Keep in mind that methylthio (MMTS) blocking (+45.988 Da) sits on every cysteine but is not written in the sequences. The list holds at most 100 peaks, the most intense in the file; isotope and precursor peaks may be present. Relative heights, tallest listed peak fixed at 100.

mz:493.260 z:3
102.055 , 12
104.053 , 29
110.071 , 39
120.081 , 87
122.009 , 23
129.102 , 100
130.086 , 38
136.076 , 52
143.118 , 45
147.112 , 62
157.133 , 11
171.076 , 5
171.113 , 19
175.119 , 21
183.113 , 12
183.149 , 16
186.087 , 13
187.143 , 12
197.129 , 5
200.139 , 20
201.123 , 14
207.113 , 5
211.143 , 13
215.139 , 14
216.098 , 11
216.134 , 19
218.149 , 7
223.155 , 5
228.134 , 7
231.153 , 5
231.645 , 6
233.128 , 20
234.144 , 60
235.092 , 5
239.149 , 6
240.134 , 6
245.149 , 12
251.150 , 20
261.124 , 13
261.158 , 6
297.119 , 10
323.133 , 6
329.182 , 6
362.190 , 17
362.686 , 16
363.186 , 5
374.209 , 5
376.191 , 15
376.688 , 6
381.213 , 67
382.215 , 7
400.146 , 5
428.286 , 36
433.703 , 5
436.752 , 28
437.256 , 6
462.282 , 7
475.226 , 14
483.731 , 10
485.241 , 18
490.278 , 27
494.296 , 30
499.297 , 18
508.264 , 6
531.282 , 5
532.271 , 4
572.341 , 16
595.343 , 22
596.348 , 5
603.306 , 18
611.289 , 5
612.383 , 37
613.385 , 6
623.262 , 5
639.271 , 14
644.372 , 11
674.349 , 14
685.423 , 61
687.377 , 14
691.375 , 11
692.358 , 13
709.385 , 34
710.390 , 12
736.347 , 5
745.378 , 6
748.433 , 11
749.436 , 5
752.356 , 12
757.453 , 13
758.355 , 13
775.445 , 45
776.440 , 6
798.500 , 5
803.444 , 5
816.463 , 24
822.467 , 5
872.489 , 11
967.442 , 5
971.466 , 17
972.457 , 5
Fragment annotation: imm. H = 110.07, b2-H2O++ = 120.08, y1-H2O+ = 129.10, y1-NH3+ = 130.09, y1+ = 147.11, y2-H2O+ = 216.13, y2+ = 234.14, b2-H2O+ = 239.15, b2-NH3+ = 240.13, b4-H2O++ = 245.15, int LNT = 329.18, b6-H2O++ = 376.19, y3+ = 381.21, y3+ isotope = 382.22, int LHC = 400.15, b7-NH3++ = 433.70, b8-H2O++ = 483.73, b4-NH3+ = 490.28, y5+ = 595.34, y5+ isotope = 596.35, b5-NH3+ = 639.27, y6-H2O+ = 691.38, y6-NH3+ = 692.36, y6+ = 709.39, y6+ isotope = 710.39, b6-NH3+ = 752.36, y7+ = 822.47, b8-NH3+ = 967.44, y8+ = 971.47
Sequence: QKLHCLNTLFSK
Est. probability: 99%
Modified residues: only the fixed ones; Monoisotopic mass: 1476.7581 Da; Explained intensity: 41%; Bond coverage: 7 of 11; From protein: ATP-dependent RNA helicase DHH1 (DHH1, P39517)

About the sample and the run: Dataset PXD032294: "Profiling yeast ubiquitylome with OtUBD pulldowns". Sample from Saccharomyces cerevisiae. The sample: material: whole cell lysate, affinity pulldown eluate; medium: YPD; time: mid-exponential phase. Digestion: trypsin. Mass spectrometer: Q Exactive.